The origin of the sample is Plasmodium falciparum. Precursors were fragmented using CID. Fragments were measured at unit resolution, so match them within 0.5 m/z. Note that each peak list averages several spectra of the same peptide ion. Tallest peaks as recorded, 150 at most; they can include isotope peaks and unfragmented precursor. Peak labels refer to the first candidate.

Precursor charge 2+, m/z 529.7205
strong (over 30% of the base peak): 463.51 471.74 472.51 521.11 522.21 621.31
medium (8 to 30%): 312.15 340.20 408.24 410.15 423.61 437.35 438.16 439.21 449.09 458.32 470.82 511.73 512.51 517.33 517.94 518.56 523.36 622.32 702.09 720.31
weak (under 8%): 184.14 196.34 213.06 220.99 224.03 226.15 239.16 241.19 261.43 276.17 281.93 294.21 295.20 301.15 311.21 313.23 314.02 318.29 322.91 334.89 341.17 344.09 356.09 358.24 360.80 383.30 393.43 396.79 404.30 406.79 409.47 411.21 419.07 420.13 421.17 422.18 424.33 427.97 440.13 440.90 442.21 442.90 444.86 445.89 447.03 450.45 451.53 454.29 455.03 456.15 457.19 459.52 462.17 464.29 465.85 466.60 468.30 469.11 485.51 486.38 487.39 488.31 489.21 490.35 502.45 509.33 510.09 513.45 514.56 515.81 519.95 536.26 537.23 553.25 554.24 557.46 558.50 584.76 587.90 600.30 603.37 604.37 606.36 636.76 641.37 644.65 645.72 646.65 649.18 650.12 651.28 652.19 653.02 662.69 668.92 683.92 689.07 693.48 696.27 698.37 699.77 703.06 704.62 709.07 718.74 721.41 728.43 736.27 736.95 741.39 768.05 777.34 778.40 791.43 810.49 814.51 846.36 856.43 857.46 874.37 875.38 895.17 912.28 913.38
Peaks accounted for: 294.21 -> y2, 408.24 -> y3, 522.21 -> y4, 621.31 -> y5, 720.31 -> y6, 777.34 -> y7, 472.51 -> y8++, 438.16 -> b4, 651.28 -> b6, 241.19 -> b3-H3PO4, 340.20 -> b4-H3PO4, 420.13 -> b4-H2O, 553.25 -> b6-H3PO4, 410.15 -> a4, 521.11 -> prec-H2O++, 523.36 -> y4 isotope, 554.24 -> b6-H3PO4 isotope, 622.32 -> y5 isotope, 652.19 -> b6 isotope, 721.41 -> y6 isotope
Putative peptide: NS(ph)GVVNNM(ox)K (prob. 99%)
Molecular formula: C38H68N13O18PS | Cleavages seen: 7 of 8